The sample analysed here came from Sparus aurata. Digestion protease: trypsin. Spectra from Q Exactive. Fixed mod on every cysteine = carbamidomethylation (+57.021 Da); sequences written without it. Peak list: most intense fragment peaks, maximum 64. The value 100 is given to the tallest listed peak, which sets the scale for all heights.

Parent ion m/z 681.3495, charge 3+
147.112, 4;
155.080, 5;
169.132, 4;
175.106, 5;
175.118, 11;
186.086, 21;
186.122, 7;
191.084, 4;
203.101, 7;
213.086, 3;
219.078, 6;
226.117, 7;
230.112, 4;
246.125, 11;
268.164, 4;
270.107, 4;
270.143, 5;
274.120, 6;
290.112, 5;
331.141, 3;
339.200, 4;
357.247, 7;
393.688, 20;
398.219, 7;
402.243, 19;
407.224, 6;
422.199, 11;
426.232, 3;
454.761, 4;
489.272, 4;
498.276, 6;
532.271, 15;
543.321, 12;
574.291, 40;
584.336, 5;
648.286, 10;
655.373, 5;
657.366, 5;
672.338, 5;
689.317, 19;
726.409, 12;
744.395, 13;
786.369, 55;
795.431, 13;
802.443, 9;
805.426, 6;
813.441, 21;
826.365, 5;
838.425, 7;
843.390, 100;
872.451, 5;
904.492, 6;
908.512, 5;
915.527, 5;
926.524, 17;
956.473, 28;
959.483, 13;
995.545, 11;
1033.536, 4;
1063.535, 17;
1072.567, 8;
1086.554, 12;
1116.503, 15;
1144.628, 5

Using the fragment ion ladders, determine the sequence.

The precursor ion at m/z 681.3495 carries charge 3+, so its neutral mass is 2041.027 Da.

y series | from C-terminus | start H2O + H+ (19.018):
y1 175.118: +156.100 = R
y3 402.243: +227.125 = tentatively A + R, or L/I + N, or Q + V, order unknown
y5 574.291: +172.048 = tentatively D + G, order unknown
y6 689.317: +115.026 = D
y7 786.369: +97.052 = P
y8 843.390: +57.021 = G
y9 956.473: +113.083 = L/I
y10 1116.503: +160.030 = C(+57.02)
From the end of the y ladder to the whole peptide (MH+): 925.53 = a gap, left open

The b series is read from the N-terminus and starts from a proton (1.007):
b2 203.101: +202.094 = tentatively A + M, or T + T, order unknown
b ion 584.336: +381.235 = a gap, left open
b ion 655.373: +71.037 = A
b ion 726.409: +71.036 = A
b ion 813.441: +87.032 = S
b ion 926.524: +113.083 = L/I
b ion 1086.554: +160.030 = C(+57.02)

Reading, N- to C-terminus: [gap 202.094][gap 381.235]AASLCLGPD[gap 172.048][gap 227.125]R (unresolved stretches are given as masses). L is written for L/I.

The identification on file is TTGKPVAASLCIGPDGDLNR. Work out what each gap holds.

202.094 Da is TT, whose residues add up to 202.095.
381.235 Da is GKPV, whose residues add up to 381.238.
172.048 Da is GD, whose residues add up to 172.048.
227.125 Da is LN, whose residues add up to 227.127.
Its calculated mass is 2041.026 Da, and the precursor gives 2041.027.

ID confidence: almost certain
What each peak is: int(GP) = 155.080 | a2 = 175.106 | y1 = 175.118 | int(GK) = 186.122 | b2 = 203.101 | int(PD) = 213.086 | int(AAS) = 230.112 | int(LC-CO) = 246.125 | int(PVA) = 268.164 | int(GPD) = 270.107 | int(LC) = 274.120 | int(CIG) = 331.141 | int(PVAA) = 339.200 | y7++ = 393.688 | b9-H2O++ = 398.219 | y3 = 402.243 | b9++ = 407.224 | y8++ = 422.199 | int(PVAAS) = 426.232 | b10-H2O++ = 454.761 | y5 = 574.291 | b6 = 584.336 | b7 = 655.373 | y6 = 689.317 | b8 = 726.409 | y7 = 786.369 | b9-H2O = 795.431 | b9 = 813.441 | y8-NH3 = 826.365 | y8 = 843.390 | b10-H2O = 908.512 | b10 = 926.524 | y9 = 956.473 | b11 = 1086.554 | y10 = 1116.503